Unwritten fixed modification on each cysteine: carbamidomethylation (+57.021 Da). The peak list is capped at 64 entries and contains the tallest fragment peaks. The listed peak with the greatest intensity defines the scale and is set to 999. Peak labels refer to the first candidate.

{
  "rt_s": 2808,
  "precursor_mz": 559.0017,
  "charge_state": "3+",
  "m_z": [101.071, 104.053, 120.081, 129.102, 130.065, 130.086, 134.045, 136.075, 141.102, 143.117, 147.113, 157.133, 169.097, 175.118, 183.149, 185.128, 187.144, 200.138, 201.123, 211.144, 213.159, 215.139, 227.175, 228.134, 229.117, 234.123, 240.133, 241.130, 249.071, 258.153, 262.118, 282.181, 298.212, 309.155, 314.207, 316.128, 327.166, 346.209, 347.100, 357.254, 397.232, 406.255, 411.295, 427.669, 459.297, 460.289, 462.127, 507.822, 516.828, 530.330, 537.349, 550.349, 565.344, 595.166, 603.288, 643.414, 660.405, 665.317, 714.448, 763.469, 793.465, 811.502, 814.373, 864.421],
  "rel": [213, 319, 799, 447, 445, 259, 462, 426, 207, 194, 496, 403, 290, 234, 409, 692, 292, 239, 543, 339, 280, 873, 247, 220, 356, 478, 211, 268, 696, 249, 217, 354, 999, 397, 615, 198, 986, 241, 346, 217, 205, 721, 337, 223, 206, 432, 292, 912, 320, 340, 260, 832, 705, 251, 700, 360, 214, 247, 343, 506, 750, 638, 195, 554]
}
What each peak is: 147.113 y(1) +K, 346.209 y(3) +AQ, 459.297 y(4) +L, 530.330 y(5) +A, 643.414 y(6) +L, 714.448 y(7) +A, 811.502 y(8) +P, 406.255 y(8)++, 258.153 b(2) +TR, 565.344 b(5) +PPI, 793.465 b(7) +ID, 397.232 b(7)++, 129.102 y(1)-H2O, 130.086 y(1)-NH3, 241.130 b(2)-NH3, 537.349 a(5), 240.133 internal-APA, 282.181 internal-PAL, 298.212 internal-LAL, 101.071 imm Q
Putative peptide: TRPPIIDAPALALAQK (prob. 0.99)
PTMs: none
Formula: C76H131N21O21
Calculated monoisotopic mass: 1673.9828 Da
Precursor mass error: +0.3 ppm
Share of listed intensity explained: 31%
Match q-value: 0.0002
Protein's organism: Homo sapiens
Termini: one end was not made by the enzyme
Order not shown by the fragments: T1-R2, P3-I5, I6-D7, A14-Q15

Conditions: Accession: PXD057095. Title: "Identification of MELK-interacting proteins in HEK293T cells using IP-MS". This sample is of Homo sapiens origin. Sample conditions: strain: HEK293T; material: cell lysate; extract: anti-FLAG immunoprecipitate, 3×FLAG peptide eluate; time: 48 h after transfection. Proteins were proteolysed with trypsin. The instrument was Q Exactive HF, and the fragmentation method was HCD.